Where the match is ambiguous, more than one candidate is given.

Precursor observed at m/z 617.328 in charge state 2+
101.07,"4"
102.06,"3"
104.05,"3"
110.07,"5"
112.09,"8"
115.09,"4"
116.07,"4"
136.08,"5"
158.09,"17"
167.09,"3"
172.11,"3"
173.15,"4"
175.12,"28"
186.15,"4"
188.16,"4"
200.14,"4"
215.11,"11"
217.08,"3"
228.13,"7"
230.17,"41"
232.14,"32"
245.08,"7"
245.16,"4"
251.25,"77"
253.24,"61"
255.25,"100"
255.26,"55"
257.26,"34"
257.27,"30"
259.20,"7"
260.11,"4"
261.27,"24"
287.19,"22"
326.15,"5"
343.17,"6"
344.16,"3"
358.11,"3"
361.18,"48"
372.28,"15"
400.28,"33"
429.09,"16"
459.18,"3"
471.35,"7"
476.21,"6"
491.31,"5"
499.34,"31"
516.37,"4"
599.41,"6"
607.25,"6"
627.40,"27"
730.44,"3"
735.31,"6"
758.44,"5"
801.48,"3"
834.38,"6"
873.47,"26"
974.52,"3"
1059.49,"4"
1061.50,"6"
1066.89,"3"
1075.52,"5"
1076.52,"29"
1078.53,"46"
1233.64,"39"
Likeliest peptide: [TMT6plex]-GLVQMDEGR (99%)
Modified residues: a TMT 6/10/11-plex tag on the N-terminus
Formula: C48[13C]4H89N14[15N]O17S
Calculated monoisotopic mass: 1232.6386 Da
From protein: Arginine--tRNA ligase, cytoplasmic (A0A3Q2DE16)
Protein positions: 353-361
Taxon: Cyprinodon variegatus
Residues the ladder does not order: none
Fragment assignments:
m/z 175.12: y1
m/z 232.14: y2
m/z 361.18: y3
m/z 476.21: y4
m/z 607.25: y5
m/z 735.31: y6
m/z 834.38: y7
m/z 287.19: b1
m/z 400.28: b2
m/z 499.34: b3
m/z 627.40: b4
m/z 758.44: b5
m/z 873.47: b6
m/z 158.09: y1-NH3
m/z 215.11: y2-NH3
m/z 343.17: y3-H2O
m/z 344.16: y3-NH3
m/z 459.18: y4-NH3
m/z 259.20: a1
m/z 372.28: a2
m/z 471.35: a3
m/z 599.41: a4
m/z 1233.64: precursor
m/z 101.07: Imm-Q
m/z 102.06: Imm-E
m/z 104.05: Imm-M
m/z 112.09: Imm-R-NH3
m/z 230.17: intact tag

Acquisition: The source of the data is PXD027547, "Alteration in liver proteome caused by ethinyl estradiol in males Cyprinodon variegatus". The sample derives from Cyprinodon variegatus. The sample: run type: fraction series; material: liver; sex: male; TMT mix: 5 ethinyl estradiol 100 ng/L pools and 5 solvent control (DMSO) pools; time: 7 days exposure. Cleavage enzyme: trypsin. MS/MS acquired on LTQ Orbitrap Elite.